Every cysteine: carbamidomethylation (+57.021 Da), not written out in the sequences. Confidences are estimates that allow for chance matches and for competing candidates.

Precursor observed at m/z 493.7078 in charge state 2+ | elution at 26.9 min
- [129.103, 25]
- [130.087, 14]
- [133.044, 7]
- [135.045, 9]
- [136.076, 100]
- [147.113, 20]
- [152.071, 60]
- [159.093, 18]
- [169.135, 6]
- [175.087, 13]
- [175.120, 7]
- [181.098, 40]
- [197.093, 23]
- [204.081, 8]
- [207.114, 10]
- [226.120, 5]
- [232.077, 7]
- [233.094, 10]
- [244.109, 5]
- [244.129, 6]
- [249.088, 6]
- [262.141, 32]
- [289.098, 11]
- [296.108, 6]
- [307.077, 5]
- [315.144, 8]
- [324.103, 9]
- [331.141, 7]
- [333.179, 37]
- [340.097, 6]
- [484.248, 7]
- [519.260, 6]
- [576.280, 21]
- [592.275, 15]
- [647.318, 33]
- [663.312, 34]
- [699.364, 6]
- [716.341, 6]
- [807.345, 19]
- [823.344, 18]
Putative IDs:
1. YCAGW[+15.9949]ADK [about even, 50%]
2. anything else [about even, 50%]
Precursor neutral mass: 985.401 Da
Assignments: {"136.076": "imm Y", "333.179": "y3", "663.312": "y6", "262.141": "y2", "129.103": "y1-H2O", "147.113": "y1", "159.093": "imm W", "823.344": "y7", "592.275": "y5", "130.087": "y1-NH3", "289.098": "int CAG", "324.103": "b2", "204.081": "int CA-CO", "232.077": "int CA", "331.141": "int AGW[+15.9949]", "133.044": "imm C(cam)", "244.129": "y2-H2O", "296.108": "a2"}

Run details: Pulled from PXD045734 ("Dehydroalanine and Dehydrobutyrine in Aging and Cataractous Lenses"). The analysed material came from Homo sapiens. Conditions of this sample: material: lens fiber cells; extract: urea-insoluble fraction; lens region: inner nucleus. Protease: trypsin. Mass spectrometer Q Exactive, fragmentation HCD.